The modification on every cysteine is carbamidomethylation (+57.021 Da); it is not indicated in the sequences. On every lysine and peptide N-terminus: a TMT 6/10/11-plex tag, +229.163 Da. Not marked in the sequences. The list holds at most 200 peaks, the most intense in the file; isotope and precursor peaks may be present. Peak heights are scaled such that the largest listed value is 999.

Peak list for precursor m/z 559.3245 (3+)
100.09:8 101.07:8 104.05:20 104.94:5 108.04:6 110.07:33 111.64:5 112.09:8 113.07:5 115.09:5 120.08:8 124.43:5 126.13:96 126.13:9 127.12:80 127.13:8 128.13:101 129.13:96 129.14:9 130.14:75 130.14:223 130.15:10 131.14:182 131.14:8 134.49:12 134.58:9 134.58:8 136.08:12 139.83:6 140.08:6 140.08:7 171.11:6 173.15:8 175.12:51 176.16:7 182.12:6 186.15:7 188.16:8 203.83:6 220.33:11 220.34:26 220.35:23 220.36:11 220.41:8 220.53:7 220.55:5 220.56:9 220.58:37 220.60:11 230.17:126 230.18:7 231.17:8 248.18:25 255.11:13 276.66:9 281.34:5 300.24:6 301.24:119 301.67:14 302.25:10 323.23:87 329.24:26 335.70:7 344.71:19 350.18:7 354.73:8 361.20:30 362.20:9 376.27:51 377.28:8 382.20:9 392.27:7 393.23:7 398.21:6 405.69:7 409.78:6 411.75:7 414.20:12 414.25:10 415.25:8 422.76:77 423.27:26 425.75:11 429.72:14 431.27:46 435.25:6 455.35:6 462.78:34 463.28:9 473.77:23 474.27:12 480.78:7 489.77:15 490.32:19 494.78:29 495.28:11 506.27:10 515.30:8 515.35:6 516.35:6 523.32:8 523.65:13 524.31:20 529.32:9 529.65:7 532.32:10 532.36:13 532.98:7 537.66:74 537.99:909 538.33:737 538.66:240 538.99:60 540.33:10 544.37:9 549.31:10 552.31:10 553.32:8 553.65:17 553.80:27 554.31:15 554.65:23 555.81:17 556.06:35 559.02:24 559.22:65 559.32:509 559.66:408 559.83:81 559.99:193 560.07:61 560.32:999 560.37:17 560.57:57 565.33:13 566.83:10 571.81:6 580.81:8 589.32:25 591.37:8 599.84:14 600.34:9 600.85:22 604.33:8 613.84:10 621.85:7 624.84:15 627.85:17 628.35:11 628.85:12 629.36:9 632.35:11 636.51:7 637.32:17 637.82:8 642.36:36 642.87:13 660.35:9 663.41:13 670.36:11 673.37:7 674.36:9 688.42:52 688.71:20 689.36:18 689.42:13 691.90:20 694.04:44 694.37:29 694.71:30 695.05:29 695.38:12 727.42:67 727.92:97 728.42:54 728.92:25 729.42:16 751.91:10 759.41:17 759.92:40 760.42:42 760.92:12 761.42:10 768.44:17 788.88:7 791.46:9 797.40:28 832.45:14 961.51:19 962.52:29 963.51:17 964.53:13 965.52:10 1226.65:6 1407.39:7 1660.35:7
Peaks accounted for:
ion	m/z
y1	376.27
y2	490.32
y3	591.37
y4	688.42
y4++	344.71
y5++	422.76
y8++	565.33
y9++	600.85
y10++	674.36
b1	329.24
b4	604.33
b6	832.45
b7++	494.78
y4-H2O++	335.70
y5-NH3++	414.25
y10-CH4SO++	642.36
b4-CH4SO	540.33
b6-CH4SO	768.44
a1	301.24
parent-CH4SO+++	537.99
parent-NH3+++	553.65
parent+++	559.32
M immonium	104.05
R-NH3 immonium	112.09
intact tag	230.17
reporter	126.13
reporter	126.13
reporter	127.12
reporter	127.13
reporter	128.13
reporter	129.13
reporter	129.14
reporter	130.14
reporter	130.14
reporter	130.15
reporter	131.14
reporter	131.14
intact tag isotope	231.17
a1 isotope	302.25
y1 isotope	377.28
y5++ isotope	423.27
b7++ isotope	495.28
parent-CH4SO+++ isotope	538.33
parent-CH4SO+++ 2nd isotope	538.66
parent-CH4SO+++ 3rd isotope	538.99
parent+++ isotope	559.66
parent+++ 2nd isotope	559.99
y10-CH4SO++ isotope	642.87
y4 isotope	689.42
Rank 1: VM[Oxidation]AGLDRPTNK - high, 99%
PTMs: oxidation on M2 | Share of listed intensity explained: 58% | Backbone bonds with an ion: 9 of 10 | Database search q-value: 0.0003 | Order not fixed by the main ion series: L5-D6

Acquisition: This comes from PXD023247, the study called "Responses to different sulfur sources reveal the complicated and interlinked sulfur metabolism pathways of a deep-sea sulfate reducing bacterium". The biological material was derived from Oceanidesulfovibrio marinus. Conditions of this sample: run type: fraction series; strain: CS1; material: cells. Protease used: trypsin. Fragmentation: HCD; instrument: Q Exactive Plus.